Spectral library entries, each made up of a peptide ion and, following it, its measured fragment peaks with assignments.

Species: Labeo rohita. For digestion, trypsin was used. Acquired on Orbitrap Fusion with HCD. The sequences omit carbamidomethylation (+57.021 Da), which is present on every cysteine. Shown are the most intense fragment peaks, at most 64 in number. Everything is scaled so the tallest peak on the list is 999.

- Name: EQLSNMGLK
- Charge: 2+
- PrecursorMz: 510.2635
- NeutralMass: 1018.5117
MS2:
Mz 649.33 int 999 label y6 | Mz 762.41 int 779 label y7 | Mz 749.36 int 693 | Mz 143.12 int 594 | Mz 240.10 int 583 label b2-H2O
Mz 129.06 int 506 | Mz 129.10 int 406 label y1-H2O | Mz 147.11 int 392 label y1 | Mz 157.13 int 331 | Mz 173.47 int 331
Mz 120.08 int 293 | Mz 848.42 int 288 | Mz 562.30 int 286 label y5 | Mz 317.22 int 244 label y3 | Mz 136.07 int 244
Mz 171.11 int 244 | Mz 212.10 int 184 | Mz 662.33 int 184 | Mz 102.05 int 175 label a1 | Mz 197.13 int 174
Mz 448.25 int 172 label y4 | Mz 175.12 int 169 | Mz 130.08 int 162 label y1-NH3 | Mz 110.07 int 154 | Mz 260.19 int 154 label y2
Mz 597.27 int 154 | Mz 258.11 int 148 label b2 | Mz 622.32 int 129 | Mz 665.32 int 122 | Mz 185.13 int 119
Mz 242.15 int 119 | Mz 308.16 int 115 | Mz 147.07 int 107 | Mz 141.10 int 105 | Mz 201.12 int 104
Mz 173.13 int 100 | Mz 353.18 int 100 label b3-H2O | Mz 189.08 int 98 | Mz 409.69 int 97 | Mz 215.14 int 95
Mz 873.43 int 95 label y8-NH3 | Mz 195.07 int 93 | Mz 218.15 int 93 | Mz 977.45 int 92 | Mz 483.23 int 91
Mz 609.81 int 89 | Mz 187.10 int 85 | Mz 241.08 int 83 label b2-NH3 | Mz 261.16 int 82 | Mz 214.15 int 79
Mz 101.07 int 78 label immonium Q | Mz 390.14 int 75 label int. SNMG | Mz 325.18 int 75 | Mz 270.18 int 73 | Mz 436.73 int 72 label y8-H2O^2
Mz 159.11 int 72 | Mz 185.16 int 72 | Mz 271.15 int 71 | Mz 159.09 int 66 | Mz 460.27 int 66
Mz 621.31 int 65 | Mz 656.32 int 63 | Mz 544.75 int 62 | Mz 223.07 int 60
How sure: 0.99

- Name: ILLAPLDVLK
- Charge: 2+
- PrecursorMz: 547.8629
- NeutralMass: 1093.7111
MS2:
Mz 173.47 int 999 | Mz 199.18 int 636 label a2 | Mz 868.54 int 451 label y8 | Mz 227.17 int 427 label b2 | Mz 684.42 int 400 label y6
Mz 755.46 int 240 label y7 | Mz 425.24 int 121 label int. PLDV | Mz 342.72 int 111 label y6^2 | Mz 326.17 int 110 label int. PLD | Mz 340.26 int 109 label b3
Mz 120.08 int 67 | Mz 722.45 int 65 | Mz 157.13 int 63 | Mz 981.62 int 62 label y9 | Mz 704.08 int 53
Mz 710.92 int 51 | Mz 147.11 int 50 label y1 | Mz 189.98 int 46 | Mz 136.07 int 43 | Mz 216.59 int 42
Mz 129.10 int 41 label y1-H2O | Mz 102.52 int 38 | Mz 157.46 int 37 | Mz 161.71 int 36 | Mz 114.04 int 35
Mz 106.79 int 33 | Mz 106.45 int 30 | Mz 106.78 int 28 | Mz 115.03 int 26
How sure: 0.99